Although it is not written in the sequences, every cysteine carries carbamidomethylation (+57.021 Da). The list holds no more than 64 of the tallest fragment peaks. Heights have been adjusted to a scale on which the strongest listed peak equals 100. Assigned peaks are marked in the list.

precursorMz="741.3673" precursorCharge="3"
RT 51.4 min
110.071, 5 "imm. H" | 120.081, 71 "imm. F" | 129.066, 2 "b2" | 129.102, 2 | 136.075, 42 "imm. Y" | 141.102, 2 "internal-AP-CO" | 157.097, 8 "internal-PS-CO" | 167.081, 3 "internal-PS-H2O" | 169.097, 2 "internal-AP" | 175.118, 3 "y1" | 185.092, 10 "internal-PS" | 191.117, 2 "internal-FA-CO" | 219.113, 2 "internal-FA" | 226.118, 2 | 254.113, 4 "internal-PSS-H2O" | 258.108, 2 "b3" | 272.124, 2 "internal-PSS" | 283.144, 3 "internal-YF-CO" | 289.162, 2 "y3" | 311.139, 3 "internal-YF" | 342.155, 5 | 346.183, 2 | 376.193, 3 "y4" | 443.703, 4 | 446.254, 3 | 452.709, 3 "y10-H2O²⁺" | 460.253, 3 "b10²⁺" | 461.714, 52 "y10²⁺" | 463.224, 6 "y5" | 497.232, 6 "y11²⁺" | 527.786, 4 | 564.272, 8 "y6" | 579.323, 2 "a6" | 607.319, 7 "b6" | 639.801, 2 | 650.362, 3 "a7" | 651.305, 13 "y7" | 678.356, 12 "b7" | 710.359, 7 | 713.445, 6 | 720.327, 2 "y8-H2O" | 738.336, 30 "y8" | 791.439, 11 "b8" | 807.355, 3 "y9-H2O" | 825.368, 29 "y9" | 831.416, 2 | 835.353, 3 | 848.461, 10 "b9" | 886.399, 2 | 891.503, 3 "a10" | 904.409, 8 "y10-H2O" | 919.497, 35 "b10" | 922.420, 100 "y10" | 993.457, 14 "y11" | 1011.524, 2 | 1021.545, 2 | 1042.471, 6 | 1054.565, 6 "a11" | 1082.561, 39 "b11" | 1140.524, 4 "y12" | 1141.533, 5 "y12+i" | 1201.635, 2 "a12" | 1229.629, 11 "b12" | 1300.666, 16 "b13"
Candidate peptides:
1) AGEVLHALGAYFAPSSSTSSGGR [firm]
Mods: none | Chemical formula: C96H148N28O33 | Cleavages seen: 18 of 22 | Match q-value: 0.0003 | Neutral mass: 2221.080 Da | Residues the ladder does not order: A1-G2, V4-H6

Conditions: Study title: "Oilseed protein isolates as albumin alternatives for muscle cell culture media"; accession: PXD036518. Conditions of this sample: organism: Brassica napus; material: rapeseed protein isolate; extract: alkaline extraction, acid precipitation, soluble at pH 7.2, ultrafiltration 3 kDa. The proteins had been digested by trypsin. Acquired on Orbitrap Exploris 480 with HCD.